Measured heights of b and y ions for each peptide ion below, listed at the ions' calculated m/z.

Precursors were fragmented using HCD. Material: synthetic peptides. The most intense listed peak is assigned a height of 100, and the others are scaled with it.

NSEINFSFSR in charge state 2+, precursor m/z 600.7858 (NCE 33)
175.119;19% y1
202.082;55% b2
262.151;10% y2
331.125;47% b3
409.219;12% y3
435.727;1% y7(2+)
444.209;4% b4
496.251;41% y4
558.252;1% b5
643.320;36% y5
757.363;100% y6
870.447;64% y7
999.489;33% y8
1086.521;6% y9

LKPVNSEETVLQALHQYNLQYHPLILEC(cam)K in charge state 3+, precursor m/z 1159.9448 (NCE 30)
242.186;32% b2
307.143;23% y2
436.186;13% y3
549.270;37% y4
662.354;23% y5
872.491;100% y7
894.486;11% b16(2+)
978.493;43% y15(2+)
1009.550;26% y8
1070.554;21% y17(2+)
1097.584;24% b10
1134.583;22% y18(2+)
1172.613;13% y9
1191.125;25% y19(2+)
1291.183;16% y21(2+)
1300.672;17% y10
1303.672;14% b22(2+)
1355.705;19% y22(2+)
1463.742;17% y24(2+)
1465.282;19% b25(2+)
1520.763;47% y25(2+)
1618.824;62% y27(2+)
1690.862;22% y13
1818.921;15% y14

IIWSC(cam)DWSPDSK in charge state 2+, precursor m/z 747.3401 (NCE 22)
147.113;2% y1
227.175;38% b2
234.145;8% y2
349.172;2% y3
413.255;11% b3
446.225;31% y4
497.700;1% y8(2+)
500.287;6% b4
533.257;21% y5
634.256;100% y10(2+)
660.317;2% b5
690.798;10% y11(2+)
719.336;8% y6
775.344;4% b6
834.363;9% y7
961.424;5% b7
994.393;18% y8
1048.456;8% b8
1081.426;39% y9
1145.508;1% b9
1260.535;2% b10
1267.505;71% y10
1347.567;1% b11
1380.589;2% y11

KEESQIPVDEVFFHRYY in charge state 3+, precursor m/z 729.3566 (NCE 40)
182.081;100% y1
258.145;17% b2
319.656;26% y4(2+)
345.145;27% y2
387.187;10% b3
501.246;36% y3
602.278;51% b5
638.293;74% y9(2+)
638.305;74% y4
715.362;85% b6
785.373;64% y5
932.441;82% y6
1031.510;14% y7
1160.552;27% y8
1275.579;31% y9

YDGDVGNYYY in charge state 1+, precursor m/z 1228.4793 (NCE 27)
182.081;1% y1
279.098;12% b2
336.119;9% b3
345.145;33% y2
451.146;68% b4
508.208;9% y3
550.214;31% b5
607.236;25% b6
679.272;7% y5
721.279;70% b7
778.341;8% y6
884.342;100% b8
950.389;2% y8
1047.405;26% b9
1065.416;1% y9

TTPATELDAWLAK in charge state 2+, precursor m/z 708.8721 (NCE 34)
147.113;21% y1
203.103;28% b2
218.150;37% y2
300.155;2% b3
331.234;23% y3
371.193;9% b4
517.313;23% y4
523.779;2% y9(2+)
588.350;31% y5
601.283;4% b6
607.824;66% y11(2+)
703.377;37% y6
816.461;46% y7
829.394;8% b8
900.431;7% b9
945.504;36% y8
1046.552;100% y9
1117.589;65% y10
1214.642;46% y11

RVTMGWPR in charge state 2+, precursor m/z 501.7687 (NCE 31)
175.119;84% y1
256.177;4% b2
272.172;20% y2
357.224;4% b3
366.187;4% b6(2+)
458.251;10% y3
488.265;10% b4
515.273;11% y4
545.286;37% b5
646.313;16% y5
731.366;100% b6
747.361;45% y6
828.419;23% b7
846.429;60% y7

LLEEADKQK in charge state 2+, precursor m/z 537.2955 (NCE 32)
147.113;7% y1
227.175;46% b2
275.171;6% y2
356.218;7% b3
359.690;1% y6(2+)
403.266;17% y3
424.211;17% y7(2+)
480.753;39% y8(2+)
485.261;3% b4
518.293;10% y4
556.298;1% b5
589.330;22% y5
718.373;35% y6
799.420;1% b7
847.416;100% y7
927.478;4% b8
960.500;19% y8